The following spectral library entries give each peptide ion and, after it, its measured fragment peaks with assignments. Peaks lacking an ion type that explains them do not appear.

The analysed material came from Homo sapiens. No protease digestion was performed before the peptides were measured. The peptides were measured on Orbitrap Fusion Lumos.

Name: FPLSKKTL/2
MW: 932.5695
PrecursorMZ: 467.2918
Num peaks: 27
120.081 12 F immonium
132.102 2 y1
183.149 4 int(PL-CO)
211.143 2 int(PL)
217.133 7 a2
233.149 2 y2
245.128 6 b2
344.228 2 int(SKK)
358.212 1 b3
361.244 2 y3
426.271 1 int(PLSK)
445.277 2 int(SKKT)
457.312 3 int(LSKK)
489.338 2 y4
554.365 3 int(PLSKK)
558.360 4 y5-H2O
573.339 1 b5
576.370 14 y5
655.412 7 int(PLSKKT)
671.441 2 y6-H2O
689.454 21 y6
701.434 3 b6
768.497 11 y7-H2O
784.473 1 b7-H2O
786.506 100 y7
802.472 5 b7
933.575 55 prec
Estimated probability: 99%